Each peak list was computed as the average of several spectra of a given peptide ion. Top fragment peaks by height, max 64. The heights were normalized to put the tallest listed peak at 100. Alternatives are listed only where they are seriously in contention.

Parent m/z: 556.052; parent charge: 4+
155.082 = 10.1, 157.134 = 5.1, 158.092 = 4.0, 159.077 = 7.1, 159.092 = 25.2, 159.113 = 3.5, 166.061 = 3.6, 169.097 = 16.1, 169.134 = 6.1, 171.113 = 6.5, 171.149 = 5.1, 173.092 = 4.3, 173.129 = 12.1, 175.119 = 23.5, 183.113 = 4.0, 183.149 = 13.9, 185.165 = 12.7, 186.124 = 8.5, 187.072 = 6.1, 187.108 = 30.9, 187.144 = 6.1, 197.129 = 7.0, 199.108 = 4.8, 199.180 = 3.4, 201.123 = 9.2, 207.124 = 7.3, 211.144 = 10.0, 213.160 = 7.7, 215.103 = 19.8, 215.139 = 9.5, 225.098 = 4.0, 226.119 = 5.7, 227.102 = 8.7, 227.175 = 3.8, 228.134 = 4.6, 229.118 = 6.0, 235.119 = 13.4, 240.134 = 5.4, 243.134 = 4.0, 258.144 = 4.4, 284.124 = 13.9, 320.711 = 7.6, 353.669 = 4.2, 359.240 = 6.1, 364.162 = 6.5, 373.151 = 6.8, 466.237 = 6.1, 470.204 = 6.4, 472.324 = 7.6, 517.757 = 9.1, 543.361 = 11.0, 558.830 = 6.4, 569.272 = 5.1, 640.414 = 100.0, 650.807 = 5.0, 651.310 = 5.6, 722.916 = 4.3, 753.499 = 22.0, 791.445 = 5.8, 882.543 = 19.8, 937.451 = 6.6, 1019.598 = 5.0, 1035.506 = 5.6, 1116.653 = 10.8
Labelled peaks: 155.082: int(PG), 158.092: y1-NH3+, 159.077: int(GE-CO), 159.092: W immonium, 159.113: int(SV-CO), 169.097: b2+, 171.113: int(VA), 175.119: y1+, 183.149: int(LP-CO), 187.072: int(GE), 187.108: int(SV), 199.180: int(LL-CO), 207.124: int(PH-CO), 211.144: int(LP), 215.139: int(EL-CO), 225.098: int(HS), 226.119: b3+, 227.175: int(LL), 235.119: int(PH), 240.134: int(AAP), 243.134: int(EL), 258.144: int(SVA), 284.124: int(PGE), 320.711: y6++, 359.240: y3+, 364.162: int(PHE), 373.151: int(GEW), 470.204: int(PGEW), 472.324: y4+, 517.757: b10++, 543.361: y5+, 558.830: y10++, 569.272: int(PGEWV), 640.414: y6+, 722.916: y14++, 753.499: y7+, 791.445: y15++, 882.543: y8+, 1019.598: y9+, 1116.653: y10+
Top hit: APGEWVHSVAAPHELPALLAR
Confidence in the match: 0.99
Formula: C102H157N29O27 | Calculated monoisotopic mass: 2220.1804 Da | Matched intensity: 74% | Protein match: Sensor histidine kinase RcsC (rcsC, P0DMC5) | Organism: Escherichia coli

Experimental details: The biological material was derived from Escherichia coli. The method of fragmentation was HCD.